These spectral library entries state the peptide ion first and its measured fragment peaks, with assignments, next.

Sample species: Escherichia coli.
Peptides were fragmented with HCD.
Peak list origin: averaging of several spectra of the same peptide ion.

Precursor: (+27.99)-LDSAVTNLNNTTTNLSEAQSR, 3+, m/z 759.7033
-----
120.081:0.38,
129.102:0.15,
133.043:0.22,
136.076:0.20,
147.113:0.15,
167.082:0.15,
171.113:0.32 (int. AV),
175.119:0.14 (y1),
187.144:0.20,
199.180:0.15,
207.113:0.16,
212.103:0.33,
215.055:0.61,
216.098:0.22 (int. TN),
233.128:0.17,
247.112:0.18,
257.114:0.24 (b2),
284.197:0.38,
326.135:1.00 (b3-H2O),
344.145:0.25 (b3),
397.172:0.70 (b4-H2O),
415.182:0.42 (b4),
461.249:0.21 (y4),
514.257:0.17 (b5),
537.144:0.19,
590.289:0.21 (y5),
610.284:0.18,
677.325:0.53 (y6),
681.323:0.17,
696.404:0.21,
736.366:0.15,
778.444:0.15,
790.409:0.15 (y7),
794.410:0.19,
904.446:0.17 (y8),
1005.494:0.25 (y9),
1038.566:0.31,
1106.534:0.15 (y10),
1123.533:0.24,
1236.610:0.17
-----
Certainty: 99%